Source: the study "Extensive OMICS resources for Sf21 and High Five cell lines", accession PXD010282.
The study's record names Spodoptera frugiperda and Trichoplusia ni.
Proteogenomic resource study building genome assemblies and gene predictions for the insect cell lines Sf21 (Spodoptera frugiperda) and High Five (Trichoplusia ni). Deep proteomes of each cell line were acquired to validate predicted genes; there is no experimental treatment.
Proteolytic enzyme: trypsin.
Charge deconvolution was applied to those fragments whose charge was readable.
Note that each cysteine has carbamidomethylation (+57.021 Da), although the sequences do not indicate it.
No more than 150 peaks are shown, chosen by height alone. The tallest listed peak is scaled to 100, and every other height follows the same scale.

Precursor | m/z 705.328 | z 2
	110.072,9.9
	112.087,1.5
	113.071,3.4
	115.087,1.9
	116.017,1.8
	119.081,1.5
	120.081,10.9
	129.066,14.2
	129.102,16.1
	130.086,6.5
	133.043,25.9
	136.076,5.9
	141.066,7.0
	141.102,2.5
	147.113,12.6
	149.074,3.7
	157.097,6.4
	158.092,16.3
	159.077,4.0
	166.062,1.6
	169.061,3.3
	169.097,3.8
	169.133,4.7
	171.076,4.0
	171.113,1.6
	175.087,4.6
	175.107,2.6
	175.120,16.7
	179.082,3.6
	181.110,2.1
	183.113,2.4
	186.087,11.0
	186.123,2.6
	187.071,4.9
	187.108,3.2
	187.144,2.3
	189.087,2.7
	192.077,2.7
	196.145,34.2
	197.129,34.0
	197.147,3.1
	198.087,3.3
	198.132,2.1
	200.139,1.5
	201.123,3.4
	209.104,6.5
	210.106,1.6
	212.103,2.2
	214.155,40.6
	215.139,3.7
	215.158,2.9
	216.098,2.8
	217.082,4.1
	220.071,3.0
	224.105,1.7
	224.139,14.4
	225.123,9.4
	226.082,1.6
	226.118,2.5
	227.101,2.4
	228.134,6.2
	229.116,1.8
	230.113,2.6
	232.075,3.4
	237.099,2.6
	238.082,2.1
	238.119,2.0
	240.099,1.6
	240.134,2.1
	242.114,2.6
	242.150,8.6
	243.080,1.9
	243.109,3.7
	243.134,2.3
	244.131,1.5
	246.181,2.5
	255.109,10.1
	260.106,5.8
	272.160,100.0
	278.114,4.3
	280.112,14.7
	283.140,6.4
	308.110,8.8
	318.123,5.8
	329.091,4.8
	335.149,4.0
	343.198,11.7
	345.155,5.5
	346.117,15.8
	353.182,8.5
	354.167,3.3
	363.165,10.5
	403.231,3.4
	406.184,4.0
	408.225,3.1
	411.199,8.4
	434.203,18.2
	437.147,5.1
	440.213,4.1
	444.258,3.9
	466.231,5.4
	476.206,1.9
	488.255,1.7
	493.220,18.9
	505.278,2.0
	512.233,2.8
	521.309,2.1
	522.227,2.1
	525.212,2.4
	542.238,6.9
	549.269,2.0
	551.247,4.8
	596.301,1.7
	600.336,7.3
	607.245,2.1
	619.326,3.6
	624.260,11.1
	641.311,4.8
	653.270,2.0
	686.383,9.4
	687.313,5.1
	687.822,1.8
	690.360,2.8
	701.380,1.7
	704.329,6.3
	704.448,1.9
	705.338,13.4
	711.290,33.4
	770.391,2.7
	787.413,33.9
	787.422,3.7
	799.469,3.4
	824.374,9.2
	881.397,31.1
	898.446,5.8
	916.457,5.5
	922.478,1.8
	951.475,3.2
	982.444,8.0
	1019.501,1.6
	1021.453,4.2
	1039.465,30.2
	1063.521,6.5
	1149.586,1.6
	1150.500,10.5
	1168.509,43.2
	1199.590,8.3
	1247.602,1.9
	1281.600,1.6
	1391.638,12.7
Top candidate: QIEGTGLSMSACR (99%)
Mods: only the fixed ones | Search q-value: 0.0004 | Precursor neutral mass: 1408.641 Da | Stretches of unproven order: none
Fragment ions: {"112.087": "immonium R-NH3", "133.043": "immonium C(cam)", "158.092": "y1-NH3", "175.120": "y1", "198.087": "GTG-H2O internal", "214.155": "a2", "215.158": "a2 iso1", "216.098": "GTG internal", "224.139": "b2-H2O", "225.123": "b2-NH3", "242.150": "b2", "272.160": "TGL internal", "318.123": "y2-NH3", "335.149": "y2", "343.198": "a3", "353.182": "b3-H2O", "354.167": "b3-NH3", "406.184": "y3", "493.220": "y4", "512.233": "b5-NH3", "624.260": "y5", "711.290": "y6", "824.374": "y7", "881.397": "y8", "982.444": "y9", "1021.453": "y10-H2O", "1039.465": "y10", "1150.500": "y11-H2O", "1168.509": "y11", "1281.600": "y12"}